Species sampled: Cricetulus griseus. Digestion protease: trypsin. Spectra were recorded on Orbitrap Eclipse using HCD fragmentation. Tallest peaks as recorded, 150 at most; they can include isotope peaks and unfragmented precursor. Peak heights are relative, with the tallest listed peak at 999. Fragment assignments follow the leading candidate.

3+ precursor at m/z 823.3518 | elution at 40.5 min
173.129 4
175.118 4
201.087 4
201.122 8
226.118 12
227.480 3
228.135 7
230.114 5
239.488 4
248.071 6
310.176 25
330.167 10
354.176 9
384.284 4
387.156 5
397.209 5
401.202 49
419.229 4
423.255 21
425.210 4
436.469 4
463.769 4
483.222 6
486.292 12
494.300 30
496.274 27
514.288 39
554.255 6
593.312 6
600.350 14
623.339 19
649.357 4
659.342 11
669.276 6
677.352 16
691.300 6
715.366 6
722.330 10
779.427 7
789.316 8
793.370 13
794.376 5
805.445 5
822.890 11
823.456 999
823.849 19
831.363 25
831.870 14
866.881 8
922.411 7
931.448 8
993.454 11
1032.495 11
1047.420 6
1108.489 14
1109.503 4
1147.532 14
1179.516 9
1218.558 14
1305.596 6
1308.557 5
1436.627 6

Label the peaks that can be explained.
ion	m/z
b2	248.071
internal PQQ	354.176
y4	419.229
internal PQQE	483.222
internal PQQEA	554.255
y7	722.330
b8-H2O	789.316
y8	793.370
y8 iso1	794.376
y16++	831.363
y16++ iso1	831.870
y17++	866.881
y9	922.411
y10	993.454
y11	1108.489
y12	1179.516
y13	1308.557
y14	1436.627

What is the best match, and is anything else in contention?
1. SC[Carbamidomethyl]TQSATAPQQEADAEASTDTGNK	99%
Another precursor seems to contribute: INNSADTSEDPSLQR, charge 2, m/z 823.88; its peaks: y1 175.118, b2 228.135, y5 600.350, y8 931.448, y9 1032.495, b10 1047.420, y10 1147.532, y11 1218.558, y12 1305.596